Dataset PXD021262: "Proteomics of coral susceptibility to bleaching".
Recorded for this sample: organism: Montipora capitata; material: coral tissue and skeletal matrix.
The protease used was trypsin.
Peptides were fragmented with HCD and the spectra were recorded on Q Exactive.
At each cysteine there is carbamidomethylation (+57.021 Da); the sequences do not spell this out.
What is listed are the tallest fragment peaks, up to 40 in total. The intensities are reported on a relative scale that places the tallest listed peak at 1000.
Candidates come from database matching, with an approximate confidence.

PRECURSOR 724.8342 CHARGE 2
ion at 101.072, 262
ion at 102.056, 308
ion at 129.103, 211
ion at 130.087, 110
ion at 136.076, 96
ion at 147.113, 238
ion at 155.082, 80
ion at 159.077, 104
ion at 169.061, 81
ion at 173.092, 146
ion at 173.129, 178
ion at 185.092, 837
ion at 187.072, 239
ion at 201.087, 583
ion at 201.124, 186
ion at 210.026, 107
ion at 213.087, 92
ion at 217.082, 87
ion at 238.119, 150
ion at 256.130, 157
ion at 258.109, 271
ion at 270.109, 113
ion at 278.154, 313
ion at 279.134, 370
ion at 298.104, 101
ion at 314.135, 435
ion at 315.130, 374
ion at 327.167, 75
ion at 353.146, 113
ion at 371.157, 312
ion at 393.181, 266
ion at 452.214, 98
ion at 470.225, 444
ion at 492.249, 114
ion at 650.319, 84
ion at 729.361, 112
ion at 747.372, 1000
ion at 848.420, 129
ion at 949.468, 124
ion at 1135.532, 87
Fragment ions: y1 (147.113), y2 (278.154), y3 (393.181), y4 (492.249), y6 (650.319), y7 (747.372), y8 (848.420), y9 (949.468), y11 (1135.532), b2 (185.092), b3 (314.135), b4 (371.157), y1-H2O (129.103), y1-NH3 (130.087), y7-H2O (729.361), b4-H2O (353.146), int PG (155.082), int GT (159.077), int EG-H2O (169.061), int AE-CO (173.092), int TV-CO (173.129), int EG (187.072), int AE (201.087), int TV (201.124), int TPG-H2O (238.119), int TPG (256.130), int AEG (258.109), int PGTVD (470.225), imm(E) (102.056)
Call: (ac)-AAEGETTPGTVDMK
Chance of being right: 99%
Next best: -
Elemental formula: C59H97N15O25S | Error: +2.6 ppm | Explained intensity: 81% | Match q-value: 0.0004 | Neutral mass: 1447.654 Da